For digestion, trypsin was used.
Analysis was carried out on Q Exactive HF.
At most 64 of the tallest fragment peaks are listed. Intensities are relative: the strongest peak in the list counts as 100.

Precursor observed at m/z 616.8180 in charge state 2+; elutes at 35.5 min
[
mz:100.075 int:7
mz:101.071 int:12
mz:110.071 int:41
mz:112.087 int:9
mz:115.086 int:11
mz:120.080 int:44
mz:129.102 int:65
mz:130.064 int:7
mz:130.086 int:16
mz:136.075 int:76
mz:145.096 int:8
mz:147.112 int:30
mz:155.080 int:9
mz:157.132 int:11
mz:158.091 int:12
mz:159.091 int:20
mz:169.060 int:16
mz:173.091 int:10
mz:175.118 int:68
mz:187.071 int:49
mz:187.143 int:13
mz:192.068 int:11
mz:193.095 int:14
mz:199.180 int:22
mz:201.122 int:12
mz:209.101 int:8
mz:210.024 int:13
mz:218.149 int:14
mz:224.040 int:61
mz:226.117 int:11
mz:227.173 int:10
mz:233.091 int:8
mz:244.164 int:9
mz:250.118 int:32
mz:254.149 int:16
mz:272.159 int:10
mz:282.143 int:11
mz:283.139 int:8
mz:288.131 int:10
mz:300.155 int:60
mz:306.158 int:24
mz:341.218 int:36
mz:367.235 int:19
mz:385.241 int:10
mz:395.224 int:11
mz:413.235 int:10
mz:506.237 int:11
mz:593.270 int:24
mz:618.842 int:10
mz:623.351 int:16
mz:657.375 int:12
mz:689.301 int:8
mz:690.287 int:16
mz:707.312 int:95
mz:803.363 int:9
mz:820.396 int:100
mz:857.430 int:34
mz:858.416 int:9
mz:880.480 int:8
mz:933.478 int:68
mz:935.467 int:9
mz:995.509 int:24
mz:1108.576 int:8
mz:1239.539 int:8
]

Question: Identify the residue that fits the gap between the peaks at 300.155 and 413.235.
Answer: A difference of 113.080 is observed; it matches leucine or isoleucine (L/I), residue mass 113.084.

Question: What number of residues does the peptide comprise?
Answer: 11 residues long.

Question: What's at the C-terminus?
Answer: It is arginine (R).

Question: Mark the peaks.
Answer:
y(7): 820.396
y(6): 707.312
y(8): 933.478
y(1): 175.118
b(3): 300.155
b(2): 187.071
int. IIN: 341.218
y(5): 593.270
y(2): 306.158
int. II-CO: 199.180
y(6)-NH3: 690.287
b(2)-H2O: 169.060
y(1)-NH3: 158.091
b(4)-H2O: 395.224
b(3)-H2O: 282.143
y(4): 506.237
a(3): 272.159
a(4): 385.241
b(4): 413.235
int. II: 227.173
y(5)-H2O 2+: 288.131
immonium R-NH3: 112.087
y(7)-NH3: 803.363
y(6)-H2O: 689.301

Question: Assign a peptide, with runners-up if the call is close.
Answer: EGIIINSAEMR
Conf.: 0.99

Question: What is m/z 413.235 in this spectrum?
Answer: Identity of m/z 413.235: b(4) - the first 4 residues (EGII), charge 1+.

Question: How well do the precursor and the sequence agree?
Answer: With a calculated m/z of 616.8188, the error comes to -1.3 ppm.

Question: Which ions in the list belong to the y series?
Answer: y1, y2, y4, y5, y6, y7 and y8.

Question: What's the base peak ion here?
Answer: Peak at m/z 820.396, assigned y(7): the last 7 residues (INSAEMR), charge 1+.